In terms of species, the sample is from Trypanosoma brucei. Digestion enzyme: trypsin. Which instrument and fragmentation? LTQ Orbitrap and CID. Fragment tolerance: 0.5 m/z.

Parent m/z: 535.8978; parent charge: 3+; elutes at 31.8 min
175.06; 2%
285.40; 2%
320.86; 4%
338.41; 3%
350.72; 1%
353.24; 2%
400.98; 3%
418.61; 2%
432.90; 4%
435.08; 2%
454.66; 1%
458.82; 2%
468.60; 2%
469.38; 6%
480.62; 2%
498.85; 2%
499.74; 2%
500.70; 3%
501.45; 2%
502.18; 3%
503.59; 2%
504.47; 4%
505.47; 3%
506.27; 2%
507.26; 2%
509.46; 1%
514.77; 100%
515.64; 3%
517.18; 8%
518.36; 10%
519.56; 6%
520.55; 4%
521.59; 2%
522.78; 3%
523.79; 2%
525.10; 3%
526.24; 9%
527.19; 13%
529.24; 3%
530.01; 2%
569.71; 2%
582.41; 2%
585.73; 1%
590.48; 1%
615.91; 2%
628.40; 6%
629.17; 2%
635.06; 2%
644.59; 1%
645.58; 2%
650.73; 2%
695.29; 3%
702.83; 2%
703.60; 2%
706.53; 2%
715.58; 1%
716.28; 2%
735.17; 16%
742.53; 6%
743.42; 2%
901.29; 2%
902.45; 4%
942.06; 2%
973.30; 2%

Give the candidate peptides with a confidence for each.
#1 HGKYM[Oxidation]AC[Carbamidomethyl]C[Carbamidomethyl]LMYR - firm

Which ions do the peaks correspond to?
y2 = 338.41 | b7^2+ = 432.90 | b10^2+ = 635.06 | y11^2+ = 735.17 | y5 = 742.53 | y5 13C = 743.42 | y6 = 902.45

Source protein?
Tubulin alpha chain (TB927.1.2340, Q4GYY5), residues 309 to 320.

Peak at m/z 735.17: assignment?
The identity of the m/z 735.17 peak is y11^2+: the last 11 residues (GKYMACCLMYR), charge 2+.

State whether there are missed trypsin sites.
1; cleavage was missed after K3.

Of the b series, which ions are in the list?
b7 and b10.